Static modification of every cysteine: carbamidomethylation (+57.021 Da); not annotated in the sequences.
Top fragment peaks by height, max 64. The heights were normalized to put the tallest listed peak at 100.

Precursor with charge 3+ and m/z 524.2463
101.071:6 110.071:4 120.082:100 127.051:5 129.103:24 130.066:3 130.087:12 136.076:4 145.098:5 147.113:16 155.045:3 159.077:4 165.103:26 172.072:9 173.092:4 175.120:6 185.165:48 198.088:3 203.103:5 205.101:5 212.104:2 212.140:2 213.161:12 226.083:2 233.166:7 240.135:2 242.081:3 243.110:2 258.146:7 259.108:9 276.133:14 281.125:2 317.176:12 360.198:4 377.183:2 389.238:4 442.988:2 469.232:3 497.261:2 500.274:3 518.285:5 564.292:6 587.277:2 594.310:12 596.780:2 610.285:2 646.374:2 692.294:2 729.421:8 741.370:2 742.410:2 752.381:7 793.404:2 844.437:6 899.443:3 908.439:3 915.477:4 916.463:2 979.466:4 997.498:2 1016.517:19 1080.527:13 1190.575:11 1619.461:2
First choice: GNAEWNFSAPHGAGR (firm, 99%)
Mods: none; Elemental formula: C68H95N23O21; Theoretical neutral mass: 1569.7073 Da; Precursor mass error: +6.2 ppm; Share of listed intensity explained: 30%; Protein: 3'-phosphate/5'-hydroxy nucleic acid ligase (FUT82_15935, A0A0B7GXE5); Location: 308-322; Measured neutral mass: 1569.717 Da
Annotated peaks: 175.120 is y1; 360.198 is y4; 497.261 is y5; 594.310 is y6; 752.381 is y8; 899.443 is y9; 172.072 is b2; 243.110 is b3; 155.045 is b2-NH3; 226.083 is b3-NH3; 110.071 is immonium H; 120.082 is immonium F
Another precursor seems to contribute: VLFQTADM[Oxidation]KELEK/3 at m/z 523.27, with 147.113 is y1; 213.161 is b2; 389.238 is y3; 518.285 is y4; 646.374 is y5; 908.439 is y7; 1080.527 is y9

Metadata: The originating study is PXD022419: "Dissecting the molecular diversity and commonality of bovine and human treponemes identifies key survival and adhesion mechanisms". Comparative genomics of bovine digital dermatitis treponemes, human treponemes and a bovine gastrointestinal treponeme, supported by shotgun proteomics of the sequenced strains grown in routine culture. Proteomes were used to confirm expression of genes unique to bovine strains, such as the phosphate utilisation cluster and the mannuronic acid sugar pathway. Experimental condition: material: cell pellet. Proteolytic enzyme: trypsin. MS instrument: Q Exactive.